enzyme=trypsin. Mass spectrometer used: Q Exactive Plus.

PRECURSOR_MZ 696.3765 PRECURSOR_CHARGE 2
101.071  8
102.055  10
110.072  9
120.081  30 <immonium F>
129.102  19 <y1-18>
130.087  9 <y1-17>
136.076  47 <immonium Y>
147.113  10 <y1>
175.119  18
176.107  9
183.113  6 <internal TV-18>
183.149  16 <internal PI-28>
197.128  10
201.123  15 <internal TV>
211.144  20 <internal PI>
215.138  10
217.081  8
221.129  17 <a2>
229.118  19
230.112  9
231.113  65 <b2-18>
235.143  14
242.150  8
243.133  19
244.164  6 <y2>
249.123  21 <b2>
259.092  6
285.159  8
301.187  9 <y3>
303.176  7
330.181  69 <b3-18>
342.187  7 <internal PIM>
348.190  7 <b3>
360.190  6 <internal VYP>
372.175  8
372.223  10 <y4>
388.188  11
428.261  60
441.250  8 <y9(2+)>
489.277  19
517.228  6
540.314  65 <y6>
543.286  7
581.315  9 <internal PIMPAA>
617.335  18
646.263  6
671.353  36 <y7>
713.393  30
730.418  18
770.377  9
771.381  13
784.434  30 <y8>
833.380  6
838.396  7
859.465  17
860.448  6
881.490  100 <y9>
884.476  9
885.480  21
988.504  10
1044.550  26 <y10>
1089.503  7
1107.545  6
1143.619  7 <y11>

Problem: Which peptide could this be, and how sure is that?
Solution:
  FTVYPIMPAAGPK	0.99

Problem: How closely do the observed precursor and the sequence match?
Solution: m/z (calc) = 696.3732; error = +4.7 ppm.